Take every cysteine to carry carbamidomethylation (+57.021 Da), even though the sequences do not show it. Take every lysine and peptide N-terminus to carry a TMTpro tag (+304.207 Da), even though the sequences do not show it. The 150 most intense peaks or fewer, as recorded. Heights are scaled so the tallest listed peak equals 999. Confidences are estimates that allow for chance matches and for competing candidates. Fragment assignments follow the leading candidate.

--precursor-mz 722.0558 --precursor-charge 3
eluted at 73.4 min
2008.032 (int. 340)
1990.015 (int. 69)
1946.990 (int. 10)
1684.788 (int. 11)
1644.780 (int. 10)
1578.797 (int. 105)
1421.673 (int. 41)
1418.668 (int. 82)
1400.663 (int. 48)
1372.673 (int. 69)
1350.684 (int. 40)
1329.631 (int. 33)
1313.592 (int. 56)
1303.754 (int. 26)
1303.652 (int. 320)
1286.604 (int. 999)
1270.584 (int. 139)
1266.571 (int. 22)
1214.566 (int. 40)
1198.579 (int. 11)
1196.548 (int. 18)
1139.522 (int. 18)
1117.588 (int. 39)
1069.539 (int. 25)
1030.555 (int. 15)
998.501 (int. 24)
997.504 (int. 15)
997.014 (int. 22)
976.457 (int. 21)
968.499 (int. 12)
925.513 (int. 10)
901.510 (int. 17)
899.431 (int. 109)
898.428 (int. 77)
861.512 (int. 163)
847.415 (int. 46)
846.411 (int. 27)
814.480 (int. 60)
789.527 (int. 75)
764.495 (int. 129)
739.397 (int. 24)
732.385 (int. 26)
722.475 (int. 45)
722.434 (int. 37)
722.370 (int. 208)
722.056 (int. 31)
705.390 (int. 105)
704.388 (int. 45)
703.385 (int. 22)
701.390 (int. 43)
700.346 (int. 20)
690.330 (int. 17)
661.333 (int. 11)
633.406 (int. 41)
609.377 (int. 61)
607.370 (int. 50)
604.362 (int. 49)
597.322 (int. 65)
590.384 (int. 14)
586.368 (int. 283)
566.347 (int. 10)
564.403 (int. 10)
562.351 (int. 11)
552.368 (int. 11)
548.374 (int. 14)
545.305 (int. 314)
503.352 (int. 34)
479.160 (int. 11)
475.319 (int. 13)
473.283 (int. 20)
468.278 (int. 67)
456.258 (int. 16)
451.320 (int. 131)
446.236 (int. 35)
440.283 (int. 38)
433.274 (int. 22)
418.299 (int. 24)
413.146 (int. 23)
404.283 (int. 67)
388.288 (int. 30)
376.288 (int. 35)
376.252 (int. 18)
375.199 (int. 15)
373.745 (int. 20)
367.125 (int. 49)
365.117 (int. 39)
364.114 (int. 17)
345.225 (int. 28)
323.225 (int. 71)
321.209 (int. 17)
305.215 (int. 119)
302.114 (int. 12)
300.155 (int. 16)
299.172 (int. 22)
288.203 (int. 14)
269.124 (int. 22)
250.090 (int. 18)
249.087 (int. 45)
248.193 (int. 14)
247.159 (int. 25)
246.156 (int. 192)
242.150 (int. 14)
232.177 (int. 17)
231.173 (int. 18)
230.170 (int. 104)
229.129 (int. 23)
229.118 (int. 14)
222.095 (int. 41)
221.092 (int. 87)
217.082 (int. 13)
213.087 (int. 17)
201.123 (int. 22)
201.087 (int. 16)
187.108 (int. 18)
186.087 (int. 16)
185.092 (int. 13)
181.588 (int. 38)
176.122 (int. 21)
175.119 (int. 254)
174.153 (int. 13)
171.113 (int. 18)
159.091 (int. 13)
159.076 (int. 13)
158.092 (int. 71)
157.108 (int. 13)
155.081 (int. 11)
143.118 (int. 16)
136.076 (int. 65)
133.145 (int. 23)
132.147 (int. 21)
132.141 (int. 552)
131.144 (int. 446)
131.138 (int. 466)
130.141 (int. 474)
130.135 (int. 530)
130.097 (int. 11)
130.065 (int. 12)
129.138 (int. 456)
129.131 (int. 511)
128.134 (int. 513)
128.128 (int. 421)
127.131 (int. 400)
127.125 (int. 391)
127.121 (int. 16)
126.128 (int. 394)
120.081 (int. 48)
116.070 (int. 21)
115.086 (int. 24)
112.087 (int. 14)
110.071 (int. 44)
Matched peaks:
m/z 175.119: y1 +R
m/z 288.203: y2 +I
m/z 345.225: y3 +G
m/z 473.283: y4 +Q
m/z 586.368: y5 +L
m/z 701.390: y6 +D
m/z 814.480: y7 +L
m/z 1030.555: y9 +SE
m/z 1117.588: y10 +S
m/z 1303.652: y12 +GE
m/z 1418.668: y13 +N[Deamidated]
m/z 404.283: b1 +V
m/z 503.352: b2 +V
m/z 590.384: b3 +S
m/z 373.745: b4^2 +R
m/z 861.512: b5 +N[Deamidated]
m/z 1350.684: b10
m/z 732.385: b11^2 +L
m/z 1578.797: b12 +D
m/z 157.108: y1-18
m/z 158.092: y1-17
m/z 456.258: y4-17
m/z 925.513: y8-18
m/z 1400.663: y13-18
m/z 1644.780: y15-17
m/z 901.510: b6-17
m/z 376.288: a1
m/z 722.056: prec^3
m/z 143.118: internal GI-28
m/z 171.113: internal GI
m/z 186.087: internal QG
m/z 187.108: internal VS
m/z 201.123: internal LD-28
m/z 217.082: internal ES
m/z 229.118: internal LD
m/z 242.150: internal LQ
m/z 299.172: internal LQG
m/z 112.087: immonium R-17
m/z 305.215: whole tag
m/z 126.128: tag reporter
m/z 127.121: tag reporter
m/z 127.125: tag reporter
m/z 127.131: tag reporter
m/z 128.128: tag reporter
m/z 128.134: tag reporter
m/z 129.131: tag reporter
m/z 129.138: tag reporter
m/z 130.135: tag reporter
m/z 130.141: tag reporter
m/z 131.138: tag reporter
m/z 131.144: tag reporter
m/z 132.141: tag reporter
m/z 132.147: tag reporter
m/z 133.145: tag reporter
m/z 176.122: y1 iso1
Peptide: VVSRN[Deamidated]GESSELDLQGIR
Match confidence: confident
Not ruled out: nothing close
Modifications: deamidation on N5; Chemical formula: C84[13C]7H155N25[15N]2O33; Theoretical neutral mass: 2163.1456 Da; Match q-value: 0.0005; Protein: Protein canopy homolog 2 (Cnpy2, Q9QXT0); Order taken from the database: G6-E7, S9-E10

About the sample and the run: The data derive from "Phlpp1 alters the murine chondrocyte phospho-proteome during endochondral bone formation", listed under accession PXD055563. Sample from Mus musculus. Sample conditions: material: chondrocytes; extract: total protein (unenriched); fraction: 06. The proteins were cleaved with trypsin. Note that the instrument was Orbitrap Fusion Lumos.